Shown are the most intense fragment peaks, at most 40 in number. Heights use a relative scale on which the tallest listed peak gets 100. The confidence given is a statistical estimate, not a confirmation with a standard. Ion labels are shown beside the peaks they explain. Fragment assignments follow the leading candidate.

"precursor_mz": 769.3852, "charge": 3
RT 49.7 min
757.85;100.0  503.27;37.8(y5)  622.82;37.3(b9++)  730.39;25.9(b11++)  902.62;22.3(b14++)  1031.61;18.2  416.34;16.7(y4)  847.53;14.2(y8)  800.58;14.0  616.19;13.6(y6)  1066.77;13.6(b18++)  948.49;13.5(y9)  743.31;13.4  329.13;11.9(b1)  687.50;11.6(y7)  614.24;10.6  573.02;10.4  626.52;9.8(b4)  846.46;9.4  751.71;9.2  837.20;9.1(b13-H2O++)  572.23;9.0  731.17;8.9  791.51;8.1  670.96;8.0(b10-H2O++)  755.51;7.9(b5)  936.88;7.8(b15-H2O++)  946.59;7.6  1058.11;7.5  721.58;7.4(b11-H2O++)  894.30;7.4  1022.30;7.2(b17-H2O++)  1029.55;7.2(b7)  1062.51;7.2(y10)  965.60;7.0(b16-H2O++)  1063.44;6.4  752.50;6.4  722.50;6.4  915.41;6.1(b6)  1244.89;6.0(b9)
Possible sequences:
#1 (+229.16)-VPTVEC(+57.02)NNTNTC(+57.02)ALSGLAR (0.99)
Calculated monoisotopic mass: 2305.1358 Da
Mass error: -0.9 ppm
Species: Mus musculus
Precursor neutral mass: 2305.134 Da

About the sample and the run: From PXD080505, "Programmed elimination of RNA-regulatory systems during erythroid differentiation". Organisms in this study: Homo sapiens and Mus musculus. Conditions of this sample: material: sorted blood reticulocytes; method: TMT multiplexed, SPS-MS3 with FAIMS; fraction: BPRP fraction 05. Peptides were generated by digestion with trypsin. Note that fragmentation was by CID. Low-resolution MS/MS; allow 0.5 m/z on fragment masses.